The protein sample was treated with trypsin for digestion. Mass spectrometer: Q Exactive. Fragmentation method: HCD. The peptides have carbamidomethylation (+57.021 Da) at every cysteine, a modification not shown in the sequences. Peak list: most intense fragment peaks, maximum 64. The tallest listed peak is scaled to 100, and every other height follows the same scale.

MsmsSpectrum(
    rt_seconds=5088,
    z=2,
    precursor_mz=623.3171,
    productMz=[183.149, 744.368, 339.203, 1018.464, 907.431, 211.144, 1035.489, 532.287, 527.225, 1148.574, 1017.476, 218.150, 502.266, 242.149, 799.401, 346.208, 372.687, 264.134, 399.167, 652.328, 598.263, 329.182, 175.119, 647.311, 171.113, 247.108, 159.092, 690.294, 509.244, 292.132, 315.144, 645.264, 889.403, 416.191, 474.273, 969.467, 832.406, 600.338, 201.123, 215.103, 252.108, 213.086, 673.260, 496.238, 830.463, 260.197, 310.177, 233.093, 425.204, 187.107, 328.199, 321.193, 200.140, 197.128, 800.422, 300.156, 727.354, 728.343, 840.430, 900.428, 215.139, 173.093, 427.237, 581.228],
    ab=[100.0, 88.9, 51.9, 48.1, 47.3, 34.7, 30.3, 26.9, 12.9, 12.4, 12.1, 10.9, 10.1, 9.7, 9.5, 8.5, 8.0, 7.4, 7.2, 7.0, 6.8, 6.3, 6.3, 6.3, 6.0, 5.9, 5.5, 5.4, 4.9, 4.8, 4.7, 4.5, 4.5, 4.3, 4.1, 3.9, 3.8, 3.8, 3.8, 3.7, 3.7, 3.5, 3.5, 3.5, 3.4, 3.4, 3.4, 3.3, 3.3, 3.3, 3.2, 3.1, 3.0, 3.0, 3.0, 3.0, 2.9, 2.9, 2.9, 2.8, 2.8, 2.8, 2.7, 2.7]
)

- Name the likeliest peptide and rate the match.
  PIQYPDWQAK - almost certain

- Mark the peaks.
  immonium W = 159.092, a2 = 183.149, y2-H2O = 200.140, y2-NH3 = 201.123, b2 = 211.144, PD internal = 213.086, y2 = 218.150, IQ internal = 242.149, QY-CO internal = 264.134, QY internal = 292.132, WQ internal = 315.144, b3-H2O = 321.193, y3-H2O = 328.199, y3-NH3 = 329.182, b3 = 339.203, y3 = 346.208, y6++ = 372.687, PDW internal = 399.167, a4 = 474.273, b4 = 502.266, y8-H2O++ = 509.244, PDWQ internal = 527.225, y4 = 532.287, PDWQA internal = 598.263, y5 = 647.311, y6 = 744.368, b7 = 900.428, y7 = 907.431, y8-H2O = 1017.476, y8-NH3 = 1018.464, y8 = 1035.489, y9 = 1148.574

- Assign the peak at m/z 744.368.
  The ion at m/z 744.368 is y6, corresponding to the last 6 residues (PDWQAK), charge 1+.